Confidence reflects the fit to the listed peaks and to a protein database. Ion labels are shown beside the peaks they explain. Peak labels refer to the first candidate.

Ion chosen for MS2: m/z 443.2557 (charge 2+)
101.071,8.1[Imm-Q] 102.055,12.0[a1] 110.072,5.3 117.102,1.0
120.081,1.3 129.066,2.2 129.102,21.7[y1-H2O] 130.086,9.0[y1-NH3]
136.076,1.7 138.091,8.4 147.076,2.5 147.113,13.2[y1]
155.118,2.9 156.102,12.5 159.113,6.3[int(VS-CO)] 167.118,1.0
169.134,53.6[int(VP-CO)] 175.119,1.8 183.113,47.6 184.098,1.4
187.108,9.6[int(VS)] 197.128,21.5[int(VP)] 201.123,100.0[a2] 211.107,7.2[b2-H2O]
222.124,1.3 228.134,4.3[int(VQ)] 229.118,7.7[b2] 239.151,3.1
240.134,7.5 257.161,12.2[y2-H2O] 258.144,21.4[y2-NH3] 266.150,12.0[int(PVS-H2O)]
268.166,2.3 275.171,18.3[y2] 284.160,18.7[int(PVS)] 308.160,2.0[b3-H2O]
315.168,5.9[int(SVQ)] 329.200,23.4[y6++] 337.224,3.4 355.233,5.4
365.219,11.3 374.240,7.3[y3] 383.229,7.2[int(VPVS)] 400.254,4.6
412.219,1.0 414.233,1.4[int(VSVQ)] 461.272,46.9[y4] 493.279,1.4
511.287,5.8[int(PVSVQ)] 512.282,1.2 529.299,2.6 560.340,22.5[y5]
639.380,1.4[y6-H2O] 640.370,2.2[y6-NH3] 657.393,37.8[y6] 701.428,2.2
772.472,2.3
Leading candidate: EVPVSVQK (confidence 0.99)
Chemical formula: C39H68N10O13
Calculated mass: 884.4967 Da
Precursor error: +0.1 ppm
Matched intensity: 79%
Bond coverage: 6 of 7
Protein match: Small ribosomal subunit protein uS5 (rpsE, Q7WRA6)
Protein positions: 63-70
Taxon: Bordetella bronchiseptica
Precursor neutral mass: 884.497 Da
Order taken from the database: E1-V2

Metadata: The sample material stems from Bordetella bronchiseptica. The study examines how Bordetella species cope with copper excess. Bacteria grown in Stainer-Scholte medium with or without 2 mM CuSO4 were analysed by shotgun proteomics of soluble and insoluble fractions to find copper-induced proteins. The peptides result from digestion with trypsin. Instrument for these spectra: Q Exactive.